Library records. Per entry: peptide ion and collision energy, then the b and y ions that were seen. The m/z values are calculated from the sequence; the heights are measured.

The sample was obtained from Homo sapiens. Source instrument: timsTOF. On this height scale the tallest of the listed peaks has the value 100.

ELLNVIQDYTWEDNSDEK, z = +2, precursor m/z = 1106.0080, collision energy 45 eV
276.1554 [42] "y2"; 356.2180 [30] "b3"
391.1823 [57] "y3"; 470.2609 [69] "b4"
478.2144 [35] "y4"; 569.3293 [100] "b5"
592.2573 [52] "y5"; 682.4134 [49] "b6"
707.2842 [32] "y6"; 810.4720 [22] "b7"
836.3268 [36] "y7"; 1022.4061 [29] "y8"
1088.5623 [47] "b9"; 1123.4539 [32] "y9"
1189.6100 [26] "b10"; 1375.6892 [36] "b11"
1504.7318 [32] "b12"; 1529.6027 [26] "y12"
1642.6868 [19] "y13"

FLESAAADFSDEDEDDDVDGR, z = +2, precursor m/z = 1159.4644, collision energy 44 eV
390.2024 [100] "b3"; 477.2344 [52] "b4"
619.3086 [57] "b6"; 690.3457 [44] "b7"
805.3727 [65] "b8"; 1039.4731 [87] "b10"
1699.6201 [46] "y15"

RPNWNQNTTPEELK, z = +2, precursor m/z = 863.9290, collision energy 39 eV
368.2041 [49] "b3"; 518.2820 [56] "y4"
796.3849 [50] "b6"; 1011.4755 [37] "b8"
1112.5232 [100] "b9"